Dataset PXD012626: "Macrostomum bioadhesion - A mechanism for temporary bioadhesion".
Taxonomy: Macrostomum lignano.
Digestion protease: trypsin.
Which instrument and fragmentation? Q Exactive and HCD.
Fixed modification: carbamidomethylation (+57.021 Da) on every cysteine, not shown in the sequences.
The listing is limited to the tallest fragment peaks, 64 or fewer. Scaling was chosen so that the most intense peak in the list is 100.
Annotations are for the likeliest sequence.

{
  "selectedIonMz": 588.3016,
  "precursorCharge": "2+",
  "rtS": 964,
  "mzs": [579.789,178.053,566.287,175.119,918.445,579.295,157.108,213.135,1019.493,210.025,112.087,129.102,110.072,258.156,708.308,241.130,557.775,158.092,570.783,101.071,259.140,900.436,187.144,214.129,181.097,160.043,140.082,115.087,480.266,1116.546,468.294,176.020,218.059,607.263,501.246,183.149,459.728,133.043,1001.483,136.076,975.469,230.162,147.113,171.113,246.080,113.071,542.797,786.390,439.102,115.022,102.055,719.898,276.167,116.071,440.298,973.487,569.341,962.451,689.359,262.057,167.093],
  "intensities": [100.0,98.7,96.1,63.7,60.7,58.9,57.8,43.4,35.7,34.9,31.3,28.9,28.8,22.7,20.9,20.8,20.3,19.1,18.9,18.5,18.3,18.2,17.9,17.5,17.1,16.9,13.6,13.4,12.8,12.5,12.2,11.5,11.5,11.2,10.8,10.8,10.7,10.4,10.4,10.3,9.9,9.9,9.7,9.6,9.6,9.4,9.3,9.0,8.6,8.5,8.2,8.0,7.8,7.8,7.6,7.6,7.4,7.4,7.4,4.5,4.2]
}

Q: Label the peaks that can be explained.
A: 175.119 (y1 +R), 276.167 (y2 +T), 607.263 (y5 +GCN), 708.308 (y6 +T), 918.445 (y8 +PI), 459.728 (y8++), 1019.493 (y9 +T), 258.156 (b2 +RT), 468.294 (b4 +PI), 569.341 (b5 +T), 786.390 (b7 +GC), 900.436 (b8 +N), 1001.483 (b9 +T), 501.246 (b9++), 157.108 (y1-H2O), 158.092 (y1-NH3), 259.140 (y2-NH3), 241.130 (b2-NH3), 230.162 (a2), 440.298 (a4), 973.487 (a9), 579.295 (prec-H2O++), 579.789 (prec-NH3++), 218.059 (int GC), 112.087 (imm(R-NH3)), 133.043 (imm(C(cam)))

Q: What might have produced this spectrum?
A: RTPITGCNTR (very strong)

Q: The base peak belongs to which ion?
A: m/z 579.789 represents prec-NH3++, namely the whole peptide after loss of ammonia.

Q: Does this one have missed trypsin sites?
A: Missed cleavage count: 1; located after R1.

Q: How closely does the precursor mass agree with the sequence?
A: The error is +0.8 ppm relative to the theoretical m/z of 588.3011.

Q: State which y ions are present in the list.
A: y1, y2, y5, y6, y8 and y9.